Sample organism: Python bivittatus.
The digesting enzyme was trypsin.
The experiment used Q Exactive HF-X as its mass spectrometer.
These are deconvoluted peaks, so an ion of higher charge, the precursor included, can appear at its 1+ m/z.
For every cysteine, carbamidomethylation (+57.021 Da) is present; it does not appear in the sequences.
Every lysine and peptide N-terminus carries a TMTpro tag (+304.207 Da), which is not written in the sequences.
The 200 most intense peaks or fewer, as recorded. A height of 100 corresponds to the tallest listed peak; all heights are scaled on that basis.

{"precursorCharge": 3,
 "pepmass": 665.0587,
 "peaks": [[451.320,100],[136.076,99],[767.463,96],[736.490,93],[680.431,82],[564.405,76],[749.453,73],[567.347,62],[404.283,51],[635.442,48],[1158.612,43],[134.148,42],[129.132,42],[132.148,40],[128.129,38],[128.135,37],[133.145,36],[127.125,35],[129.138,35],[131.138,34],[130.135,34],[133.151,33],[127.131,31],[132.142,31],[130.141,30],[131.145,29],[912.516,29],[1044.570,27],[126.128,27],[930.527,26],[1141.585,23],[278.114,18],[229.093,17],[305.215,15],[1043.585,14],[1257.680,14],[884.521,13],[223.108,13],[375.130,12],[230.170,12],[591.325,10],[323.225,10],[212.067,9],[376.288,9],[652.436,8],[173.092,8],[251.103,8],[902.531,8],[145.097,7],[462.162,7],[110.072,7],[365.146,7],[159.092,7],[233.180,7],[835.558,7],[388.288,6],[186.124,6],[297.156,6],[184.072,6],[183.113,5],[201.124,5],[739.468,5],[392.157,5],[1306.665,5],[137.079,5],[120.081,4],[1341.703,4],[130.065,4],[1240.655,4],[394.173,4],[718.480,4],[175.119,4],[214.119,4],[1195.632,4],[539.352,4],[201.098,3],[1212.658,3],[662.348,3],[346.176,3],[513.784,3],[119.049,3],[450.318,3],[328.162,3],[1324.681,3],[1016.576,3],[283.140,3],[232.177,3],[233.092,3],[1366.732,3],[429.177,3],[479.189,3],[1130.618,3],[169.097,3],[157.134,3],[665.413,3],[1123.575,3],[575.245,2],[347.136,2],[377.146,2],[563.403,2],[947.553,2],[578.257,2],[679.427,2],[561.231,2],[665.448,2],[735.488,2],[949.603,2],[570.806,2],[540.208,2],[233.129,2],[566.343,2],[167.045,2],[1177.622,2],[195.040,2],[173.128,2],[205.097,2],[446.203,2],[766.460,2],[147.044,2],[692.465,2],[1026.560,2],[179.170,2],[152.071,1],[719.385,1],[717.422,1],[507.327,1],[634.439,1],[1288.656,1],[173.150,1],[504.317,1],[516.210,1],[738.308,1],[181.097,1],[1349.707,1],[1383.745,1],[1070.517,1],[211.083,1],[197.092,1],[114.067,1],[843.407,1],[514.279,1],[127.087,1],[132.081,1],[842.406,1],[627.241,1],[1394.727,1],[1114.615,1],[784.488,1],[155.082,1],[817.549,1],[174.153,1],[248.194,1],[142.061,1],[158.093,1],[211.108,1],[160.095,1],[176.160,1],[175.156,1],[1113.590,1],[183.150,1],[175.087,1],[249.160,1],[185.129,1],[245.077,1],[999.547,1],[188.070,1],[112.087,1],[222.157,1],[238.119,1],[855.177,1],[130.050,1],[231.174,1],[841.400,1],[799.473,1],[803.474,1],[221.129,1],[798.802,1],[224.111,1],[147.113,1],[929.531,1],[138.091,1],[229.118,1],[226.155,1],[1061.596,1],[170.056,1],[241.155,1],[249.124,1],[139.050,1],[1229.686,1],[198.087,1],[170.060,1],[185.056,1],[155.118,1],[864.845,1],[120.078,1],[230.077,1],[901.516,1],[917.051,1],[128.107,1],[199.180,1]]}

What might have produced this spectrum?
VYLSYNNVTALK (confidence 0.99)

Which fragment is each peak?
m/z 451.320: y1
m/z 136.076: immonium Y
m/z 767.463: b4
m/z 736.490: y4
m/z 680.431: b3
m/z 564.405: y2
m/z 749.453: b4-H2O
m/z 567.347: b2
m/z 404.283: b1
m/z 635.442: y3
m/z 1158.612: b7
m/z 134.148: reporter
m/z 129.132: reporter
m/z 132.148: reporter
m/z 128.129: reporter
m/z 128.135: reporter
m/z 133.145: reporter
m/z 127.125: reporter
m/z 129.138: reporter
m/z 131.138: reporter
m/z 130.135: reporter
m/z 133.151: reporter
m/z 127.131: reporter
m/z 132.142: reporter
m/z 130.141: reporter
m/z 131.145: reporter
m/z 912.516: b5-H2O
m/z 1044.570: b6
m/z 126.128: reporter
m/z 930.527: b5
m/z 1141.585: b7-NH3
m/z 278.114: internal-YN
m/z 229.093: internal-NN
m/z 305.215: cleaved tag
m/z 1257.680: b8
m/z 223.108: internal-SY-CO
m/z 376.288: a1
m/z 652.436: a3
m/z 173.092: internal-TA
m/z 251.103: internal-SY
m/z 902.531: a5
m/z 145.097: internal-TA-CO
m/z 365.146: internal-SYN
m/z 835.558: y5
m/z 186.124: internal-NV-CO
m/z 183.113: internal-LS-H2O
m/z 201.124: internal-LS
m/z 739.468: a4
m/z 392.157: internal-YNN
m/z 137.079: immonium Y M+1
m/z 1341.703: b9-NH3
m/z 1240.655: b8-NH3
m/z 718.480: y4-H2O
m/z 214.119: internal-NV
m/z 539.352: a2
m/z 201.098: internal-NN-CO
m/z 328.162: internal-NNV
m/z 1016.576: a6
m/z 233.092: internal-SY-H2O
m/z 479.189: internal-SYNN
m/z 1130.618: a7
m/z 157.134: internal-AL-CO
m/z 347.136: internal-SYN-H2O
m/z 949.603: y6
m/z 173.128: internal-LS-CO
m/z 1026.560: b6-H2O
m/z 155.082: internal-TA-H2O
m/z 817.549: y5-H2O
m/z 185.129: internal-AL
m/z 224.111: internal-SY-CO M+1
m/z 1229.686: a8